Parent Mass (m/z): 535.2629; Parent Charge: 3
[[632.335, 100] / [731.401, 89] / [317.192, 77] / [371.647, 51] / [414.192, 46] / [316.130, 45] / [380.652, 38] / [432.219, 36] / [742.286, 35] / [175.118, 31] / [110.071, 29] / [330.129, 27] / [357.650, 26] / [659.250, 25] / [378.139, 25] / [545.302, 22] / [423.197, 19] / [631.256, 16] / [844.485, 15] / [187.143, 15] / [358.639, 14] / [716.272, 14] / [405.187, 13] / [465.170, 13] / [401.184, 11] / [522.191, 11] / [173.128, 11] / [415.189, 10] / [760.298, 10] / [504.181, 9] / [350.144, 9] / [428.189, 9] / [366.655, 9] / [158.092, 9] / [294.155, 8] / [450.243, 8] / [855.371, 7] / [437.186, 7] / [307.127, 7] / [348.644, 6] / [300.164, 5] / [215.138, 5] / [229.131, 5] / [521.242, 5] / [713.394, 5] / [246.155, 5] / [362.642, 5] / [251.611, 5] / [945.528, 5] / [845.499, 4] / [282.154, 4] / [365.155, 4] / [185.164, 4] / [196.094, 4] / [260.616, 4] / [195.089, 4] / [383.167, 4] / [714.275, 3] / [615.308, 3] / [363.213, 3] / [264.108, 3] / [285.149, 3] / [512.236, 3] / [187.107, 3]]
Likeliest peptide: (-17.03)-QEHSGHTIVSLDAAR
Reliability: 99%
Mods: cyclisation to pyroglutamate on the N-terminus
Monoisotopic mass: 1602.7750 Da
Share of listed intensity explained: 72%
Precursor neutral mass: 1602.767 Da
Fragment assignments: {"110.071": "H immonium", "158.092": "y1-NH3", "175.118": "y1", "187.107": "internal VS", "187.143": "internal TI-CO", "215.138": "internal TI", "229.131": "y2-NH3", "246.155": "y2", "300.164": "y3-NH3", "317.192": "y3", "330.129": "b6++", "350.144": "a3", "371.647": "b7-H2O++", "378.139": "b3", "380.652": "b7++", "383.167": "internal SGHT", "415.189": "y4-NH3", "428.189": "b8-H2O++", "432.219": "y4", "465.170": "b4", "504.181": "b5-H2O", "521.242": "b10-H2O++", "522.191": "b5", "545.302": "y5", "615.308": "y6-NH3", "631.256": "a6", "632.335": "y6", "659.250": "b6", "713.394": "y7-H2O", "731.401": "y7", "742.286": "b7-H2O", "760.298": "b7", "844.485": "y8", "855.371": "b8-H2O", "945.528": "y9"}

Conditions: Sample origin: Homo sapiens. Fragmented by HCD.